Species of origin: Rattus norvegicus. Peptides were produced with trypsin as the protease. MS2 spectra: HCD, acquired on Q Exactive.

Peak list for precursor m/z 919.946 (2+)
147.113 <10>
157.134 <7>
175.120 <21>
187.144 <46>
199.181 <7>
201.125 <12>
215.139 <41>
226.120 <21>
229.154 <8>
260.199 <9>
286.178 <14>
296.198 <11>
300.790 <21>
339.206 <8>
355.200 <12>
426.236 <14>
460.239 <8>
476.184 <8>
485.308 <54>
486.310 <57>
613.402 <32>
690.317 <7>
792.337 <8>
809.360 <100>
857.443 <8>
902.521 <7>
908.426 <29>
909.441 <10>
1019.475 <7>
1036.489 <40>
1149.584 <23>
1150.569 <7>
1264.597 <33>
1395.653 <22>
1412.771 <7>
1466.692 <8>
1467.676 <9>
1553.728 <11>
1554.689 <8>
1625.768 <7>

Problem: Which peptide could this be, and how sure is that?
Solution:
1. TLASAMDIQVPYNMER - 99%

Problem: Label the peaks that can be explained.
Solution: 175.120 = y1, 187.144 = a2, 215.139 = b2, 286.178 = b3, 355.200 = b4-H2O, 426.236 = b5-H2O, 690.317 = b7, 792.337 = y6-NH3, 809.360 = y6, 908.426 = y7, 1019.475 = y8-NH3, 1036.489 = y8, 1149.584 = y9, 1264.597 = y10, 1395.653 = y11, 1466.692 = y12, 1553.728 = y13